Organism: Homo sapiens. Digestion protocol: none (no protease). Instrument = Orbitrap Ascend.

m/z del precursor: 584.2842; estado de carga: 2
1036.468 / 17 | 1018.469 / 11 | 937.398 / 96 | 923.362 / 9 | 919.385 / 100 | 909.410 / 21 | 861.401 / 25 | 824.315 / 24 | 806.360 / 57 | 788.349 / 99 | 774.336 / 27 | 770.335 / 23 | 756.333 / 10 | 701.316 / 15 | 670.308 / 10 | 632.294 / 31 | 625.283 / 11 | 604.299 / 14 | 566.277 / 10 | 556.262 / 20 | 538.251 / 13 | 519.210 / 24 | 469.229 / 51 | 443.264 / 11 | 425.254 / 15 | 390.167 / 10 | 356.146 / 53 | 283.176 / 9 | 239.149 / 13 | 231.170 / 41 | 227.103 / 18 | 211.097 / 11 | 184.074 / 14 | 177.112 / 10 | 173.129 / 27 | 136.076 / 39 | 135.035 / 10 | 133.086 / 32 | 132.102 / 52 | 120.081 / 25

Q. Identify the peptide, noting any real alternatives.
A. YPEEISSMVL
Estimated confidence: 98%

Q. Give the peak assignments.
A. y1 = 132.102 | y2 = 231.170 | b3 = 390.167 | b4 = 519.210 | b5 = 632.294 | b7 = 806.360 | b8 = 937.398 | b9 = 1036.468 | b6-H2O = 701.316 | b7-H2O = 788.349 | b8-H2O = 919.385 | a5 = 604.299 | a8 = 909.410 | internal-PE = 227.103 | internal-PEE = 356.146 | internal-PEEI = 469.229 | internal-PEEIS = 556.262 | immonium Y = 136.076

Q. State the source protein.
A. Heat shock 70 kDa protein 1-like (HSPA1L, P34931), residues 117 to 126; it is shared, with other genes numbering 3.

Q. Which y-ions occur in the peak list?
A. y1 and y2.

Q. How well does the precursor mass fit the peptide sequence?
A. Taking 584.2837 as the calculated m/z, the error equals +0.8 ppm.